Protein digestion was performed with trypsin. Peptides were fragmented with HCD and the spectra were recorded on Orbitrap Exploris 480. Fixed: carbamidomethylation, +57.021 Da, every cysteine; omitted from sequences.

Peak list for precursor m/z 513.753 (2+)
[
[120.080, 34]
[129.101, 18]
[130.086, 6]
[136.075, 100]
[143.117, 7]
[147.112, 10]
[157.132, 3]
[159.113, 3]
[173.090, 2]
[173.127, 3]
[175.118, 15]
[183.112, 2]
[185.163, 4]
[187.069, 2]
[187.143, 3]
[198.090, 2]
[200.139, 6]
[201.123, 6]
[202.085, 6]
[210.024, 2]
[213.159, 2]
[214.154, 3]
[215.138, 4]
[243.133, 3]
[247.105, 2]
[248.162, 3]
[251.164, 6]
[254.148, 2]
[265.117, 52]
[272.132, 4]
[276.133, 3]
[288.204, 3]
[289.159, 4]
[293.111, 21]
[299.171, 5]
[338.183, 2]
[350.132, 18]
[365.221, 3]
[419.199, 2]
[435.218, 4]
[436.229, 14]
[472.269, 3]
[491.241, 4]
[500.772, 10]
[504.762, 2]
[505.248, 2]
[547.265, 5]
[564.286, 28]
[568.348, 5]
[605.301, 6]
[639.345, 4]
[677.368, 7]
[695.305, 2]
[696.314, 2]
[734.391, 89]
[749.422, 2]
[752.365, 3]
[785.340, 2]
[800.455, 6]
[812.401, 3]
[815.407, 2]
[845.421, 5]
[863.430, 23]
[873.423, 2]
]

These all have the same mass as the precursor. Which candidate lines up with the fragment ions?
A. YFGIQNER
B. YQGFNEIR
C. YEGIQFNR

C fits best. b and y ions that find a matching peak: 2 for A, 3 for B and 9 for C.

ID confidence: 0.99
Fragment annotation:
ion	m/z
imm(F)	120.080
imm(Y)	136.075
y_1+	175.118
int(EG)	187.069
a_2+	265.117
y_2-NH3+	272.132
int(QF)	276.133
y_2+	289.159
b_2+	293.111
int(GIQ)	299.171
b_3+	350.132
y_3-NH3+	419.199
y_3+	436.229
y_4-NH3+	547.265
y_4+	564.286
y_5+	677.368
y_6+	734.391
y_7-H2O+	845.421
y_7+	863.430